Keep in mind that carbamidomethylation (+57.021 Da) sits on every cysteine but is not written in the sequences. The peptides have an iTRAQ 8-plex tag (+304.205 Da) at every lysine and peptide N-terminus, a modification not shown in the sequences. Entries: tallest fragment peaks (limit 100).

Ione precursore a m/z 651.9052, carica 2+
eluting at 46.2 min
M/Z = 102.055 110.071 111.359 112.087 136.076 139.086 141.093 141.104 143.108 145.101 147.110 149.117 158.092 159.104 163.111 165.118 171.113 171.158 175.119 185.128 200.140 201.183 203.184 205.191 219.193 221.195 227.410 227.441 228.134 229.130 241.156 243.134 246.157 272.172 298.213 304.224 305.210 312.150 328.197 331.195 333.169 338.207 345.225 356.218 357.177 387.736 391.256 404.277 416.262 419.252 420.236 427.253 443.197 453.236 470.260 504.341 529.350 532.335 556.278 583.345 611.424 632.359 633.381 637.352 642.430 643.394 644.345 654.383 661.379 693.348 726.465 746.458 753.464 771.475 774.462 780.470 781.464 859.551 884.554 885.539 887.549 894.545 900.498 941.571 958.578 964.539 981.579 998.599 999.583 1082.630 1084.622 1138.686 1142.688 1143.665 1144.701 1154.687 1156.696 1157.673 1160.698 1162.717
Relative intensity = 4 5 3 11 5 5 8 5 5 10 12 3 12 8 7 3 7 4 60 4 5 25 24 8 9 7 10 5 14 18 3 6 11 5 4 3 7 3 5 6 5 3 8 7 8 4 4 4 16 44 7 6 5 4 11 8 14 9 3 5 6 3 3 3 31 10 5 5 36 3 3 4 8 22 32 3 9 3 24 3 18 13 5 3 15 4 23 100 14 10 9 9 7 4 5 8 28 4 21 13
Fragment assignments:
175.119 → y1
246.157 → y2
345.225 → y3
416.262 → y4
529.350 → y5
642.430 → y6
771.475 → y7
884.554 → y8
419.252 → b1
532.335 → b2
661.379 → b3
774.462 → b4
887.549 → b5
958.578 → b6
158.092 → y1-NH3
229.130 → y2-NH3
328.197 → y3-NH3
753.464 → y7-H2O
644.345 → b3-NH3
941.571 → b6-NH3
391.256 → a1
504.341 → a2
633.381 → a3
859.551 → a5
643.394 → p-NH3^2
298.213 → internal LLA
338.207 → internal LEL-H2O
356.218 → internal LEL
427.253 → internal ELLA
102.055 → imm E
112.087 → imm R-NH3
Possible sequences: {"NLELLAVAR": "near certain, 99%"}
Mods: only the fixed ones
Formula: C51[13C]7H103N16[15N]O16
Monoisotopic mass: 1301.7974 Da
Precursor error: -1.2 ppm
Explained intensity: 43%
Backbone bonds with an ion: 8 of 8
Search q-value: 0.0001
Stretches of unproven order: none

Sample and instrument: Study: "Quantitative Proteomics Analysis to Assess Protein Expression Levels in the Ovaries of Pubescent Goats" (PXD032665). This sample is of Capra hircus origin. The sample: strain: Anhui white goat; material: ovary; itraq mix: prepubertal and pubertal ovaries. Proteolysis: trypsin. MS used: Q Exactive HF.